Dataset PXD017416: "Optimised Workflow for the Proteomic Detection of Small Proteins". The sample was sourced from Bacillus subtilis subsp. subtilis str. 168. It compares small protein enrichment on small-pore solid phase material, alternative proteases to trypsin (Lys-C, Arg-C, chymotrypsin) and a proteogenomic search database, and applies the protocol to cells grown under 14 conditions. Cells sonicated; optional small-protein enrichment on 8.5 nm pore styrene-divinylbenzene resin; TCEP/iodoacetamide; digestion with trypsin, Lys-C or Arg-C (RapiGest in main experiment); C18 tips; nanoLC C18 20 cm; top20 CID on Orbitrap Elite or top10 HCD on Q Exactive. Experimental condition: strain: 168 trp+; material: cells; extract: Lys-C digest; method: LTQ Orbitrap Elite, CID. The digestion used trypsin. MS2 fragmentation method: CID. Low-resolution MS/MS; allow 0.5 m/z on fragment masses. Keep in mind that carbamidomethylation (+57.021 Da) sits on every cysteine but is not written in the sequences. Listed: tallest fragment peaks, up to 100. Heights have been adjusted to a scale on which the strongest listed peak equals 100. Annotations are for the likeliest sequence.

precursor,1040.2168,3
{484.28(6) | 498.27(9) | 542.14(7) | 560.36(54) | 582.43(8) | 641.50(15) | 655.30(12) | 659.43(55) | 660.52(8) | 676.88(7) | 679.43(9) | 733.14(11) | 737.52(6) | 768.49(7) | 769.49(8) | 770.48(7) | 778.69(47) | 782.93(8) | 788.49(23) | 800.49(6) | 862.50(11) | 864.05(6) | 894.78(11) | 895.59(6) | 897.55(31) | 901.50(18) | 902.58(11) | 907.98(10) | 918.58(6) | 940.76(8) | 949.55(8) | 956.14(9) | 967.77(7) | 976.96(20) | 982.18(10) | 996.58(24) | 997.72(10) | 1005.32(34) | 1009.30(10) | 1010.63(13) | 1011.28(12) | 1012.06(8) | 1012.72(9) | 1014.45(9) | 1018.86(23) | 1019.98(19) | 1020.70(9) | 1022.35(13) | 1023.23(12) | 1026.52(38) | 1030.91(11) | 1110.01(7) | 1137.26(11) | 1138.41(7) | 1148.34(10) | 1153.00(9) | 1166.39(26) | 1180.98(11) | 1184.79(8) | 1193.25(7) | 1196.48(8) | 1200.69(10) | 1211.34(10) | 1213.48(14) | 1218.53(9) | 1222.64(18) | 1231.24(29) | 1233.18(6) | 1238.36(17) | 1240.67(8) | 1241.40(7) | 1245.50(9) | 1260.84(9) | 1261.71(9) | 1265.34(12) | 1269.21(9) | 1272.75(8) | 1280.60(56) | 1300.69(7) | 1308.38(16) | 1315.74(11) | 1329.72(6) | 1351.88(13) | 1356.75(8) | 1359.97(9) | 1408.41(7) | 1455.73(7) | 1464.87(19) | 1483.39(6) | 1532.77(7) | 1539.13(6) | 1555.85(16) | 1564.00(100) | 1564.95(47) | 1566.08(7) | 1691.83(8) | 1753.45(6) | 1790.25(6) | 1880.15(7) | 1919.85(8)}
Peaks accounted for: 560.36 = y5 | 659.43 = y6 | 788.49 = y7 | 901.50 = y8 | 1200.69 = y11 | 1329.72 = y12 | 1555.85 = y14 | 778.69 = y14^2+ | 1240.67 = y22^2+ | 1269.21 = y23^2+ | 582.43 = b5 | 1026.52 = b9 | 1222.64 = b11 | 1351.88 = b12 | 1464.87 = b13 | 733.14 = b13^2+ | 1564.00 = b14 | 782.93 = b14^2+ | 1166.39 = b21^2+ | 1280.60 = b23^2+ | 641.50 = y6-18 | 769.49 = y14-18^2+ | 660.52 = y6 isotope | 902.58 = y8 isotope | 1564.95 = b14 isotope
Proposed peptides:
1) (+43.01)-LVLNVGYSHPVEIVPEEGIEIEVPSQTK [75%]
2) none of these [25%]